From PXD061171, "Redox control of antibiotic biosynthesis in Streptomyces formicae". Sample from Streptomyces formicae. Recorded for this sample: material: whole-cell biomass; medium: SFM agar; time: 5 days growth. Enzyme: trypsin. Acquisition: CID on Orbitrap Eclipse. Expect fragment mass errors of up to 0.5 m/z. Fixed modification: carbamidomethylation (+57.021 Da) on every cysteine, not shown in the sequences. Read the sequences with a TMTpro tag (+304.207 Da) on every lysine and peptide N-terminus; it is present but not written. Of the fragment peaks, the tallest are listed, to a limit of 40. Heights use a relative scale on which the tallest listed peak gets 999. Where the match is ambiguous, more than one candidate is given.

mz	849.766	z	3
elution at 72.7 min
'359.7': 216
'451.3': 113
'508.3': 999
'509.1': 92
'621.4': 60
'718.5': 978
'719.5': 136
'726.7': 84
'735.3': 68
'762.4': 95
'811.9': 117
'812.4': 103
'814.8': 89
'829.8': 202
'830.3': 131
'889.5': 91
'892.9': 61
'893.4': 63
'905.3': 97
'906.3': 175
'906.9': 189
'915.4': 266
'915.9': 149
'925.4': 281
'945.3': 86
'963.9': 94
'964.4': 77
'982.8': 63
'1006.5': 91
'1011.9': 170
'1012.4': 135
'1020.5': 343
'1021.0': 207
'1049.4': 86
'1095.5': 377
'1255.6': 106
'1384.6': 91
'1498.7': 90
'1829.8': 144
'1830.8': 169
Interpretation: LDAGTYGLCENCGNPIGK
Confidence in the match: 0.99
Elemental formula: C96[13C]14H177N25[15N]4O35S2; Calculated mass: 2546.2754 Da; Explained intensity: 78%; Bond coverage: 11 of 17; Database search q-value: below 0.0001; Source protein: Putative DNA-binding protein (KY5_2055c, A0A291Q6G0); Neutral mass: 2546.276 Da
Marked peaks:
359.7	y4++
451.3	y1+
508.3	y2+
509.1	y2+ isotope
621.4	y3+
718.5	y4+
719.5	y4+ isotope
726.7	y10++
762.4	b5+
811.9	y12++
829.8	b12++
889.5	y6+
893.4	y13++
906.3	b14-H2O++
915.4	b14++
925.4	b6+
963.9	b15++
1011.9	b16-H2O++ or b16-NH3++
1020.5	b16++
1049.4	y7+ or b17++
1095.5	b8+
1255.6	b9+
1384.6	b10+
1498.7	b11+
1829.8	b14+
1830.8	b14+ isotope